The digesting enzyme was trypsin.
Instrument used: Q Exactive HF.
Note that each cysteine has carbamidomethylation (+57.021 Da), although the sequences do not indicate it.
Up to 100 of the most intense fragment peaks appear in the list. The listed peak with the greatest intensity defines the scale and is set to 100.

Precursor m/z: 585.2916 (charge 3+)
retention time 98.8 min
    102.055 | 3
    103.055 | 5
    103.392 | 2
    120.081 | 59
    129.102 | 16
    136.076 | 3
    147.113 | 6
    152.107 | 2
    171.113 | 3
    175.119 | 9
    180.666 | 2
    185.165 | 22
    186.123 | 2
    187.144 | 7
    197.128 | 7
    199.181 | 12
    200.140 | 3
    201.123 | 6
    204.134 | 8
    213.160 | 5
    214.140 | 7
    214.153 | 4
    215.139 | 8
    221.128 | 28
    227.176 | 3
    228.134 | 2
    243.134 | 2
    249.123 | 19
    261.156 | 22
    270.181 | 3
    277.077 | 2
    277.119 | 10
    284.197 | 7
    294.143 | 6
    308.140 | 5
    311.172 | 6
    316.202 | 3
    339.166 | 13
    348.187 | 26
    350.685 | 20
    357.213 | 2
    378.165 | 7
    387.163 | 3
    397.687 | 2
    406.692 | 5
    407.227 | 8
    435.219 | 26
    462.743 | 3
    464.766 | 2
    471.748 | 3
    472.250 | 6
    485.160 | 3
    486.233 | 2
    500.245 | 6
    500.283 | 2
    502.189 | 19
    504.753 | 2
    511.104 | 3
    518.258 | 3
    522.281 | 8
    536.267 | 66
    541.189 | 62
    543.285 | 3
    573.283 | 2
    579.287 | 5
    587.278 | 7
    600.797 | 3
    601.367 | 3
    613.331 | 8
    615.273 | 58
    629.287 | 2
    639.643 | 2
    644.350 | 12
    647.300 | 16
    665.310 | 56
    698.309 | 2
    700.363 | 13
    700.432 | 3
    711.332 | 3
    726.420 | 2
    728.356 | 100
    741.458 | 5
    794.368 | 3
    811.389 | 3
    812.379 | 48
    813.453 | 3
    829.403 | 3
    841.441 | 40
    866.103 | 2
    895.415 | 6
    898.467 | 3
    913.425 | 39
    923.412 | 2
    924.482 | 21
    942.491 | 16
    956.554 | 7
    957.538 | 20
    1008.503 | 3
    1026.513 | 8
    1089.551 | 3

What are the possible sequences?
N(deam)DRDLILTFETSSGGK
ID confidence: 0.95

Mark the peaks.
imm E at 102.055, imm F at 120.081, y1-H2O at 129.102, y1 at 147.113, y2-H2O at 186.123, LT-CO internal at 187.144, LT-H2O internal at 197.128, LI-CO internal at 199.181, y2 at 204.134, LT internal at 215.139, TF-CO internal at 221.128, LI internal at 227.176, TF internal at 249.123, y3 at 261.156, FE internal at 277.119, b5²⁺ at 308.140, y4 at 348.187, TFE internal at 378.165, b3 at 387.163, y8-H2O²⁺ at 397.687, y8²⁺ at 406.692, y5 at 435.219, b8-H2O²⁺ at 462.743, b8²⁺ at 471.748, b4-NH3 at 485.160, DRDL internal at 500.245, b4 at 502.189, y10-H2O²⁺ at 504.753, y6-H2O at 518.258, y6 at 536.267, p-H2O³⁺ at 579.287, a5 at 587.278, b10-H2O²⁺ at 600.797, b5 at 615.273, y7-H2O at 647.300, y7 at 665.310, a6 at 700.363, b6-NH3 at 711.332, b6 at 728.356, y8-H2O at 794.368, y8 at 812.379, b7 at 841.441, y9-H2O at 895.415, y9 at 913.425, b8-H2O at 924.482, b8 at 942.491, y10-H2O at 1008.503, y10 at 1026.513, b9 at 1089.551

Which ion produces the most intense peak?
m/z 728.356 is due to b6, that is, the first 6 residues (NDRDLI), charge 1+.

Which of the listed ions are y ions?
y1, y2, y3, y4, y5, y6, y7, y8, y9 and y10.

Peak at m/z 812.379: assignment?
m/z 812.379, ion y8, the last 8 residues (FETSSGGK), charge 1+.

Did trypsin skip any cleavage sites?
Missed cleavages: 1; C-terminal to R3.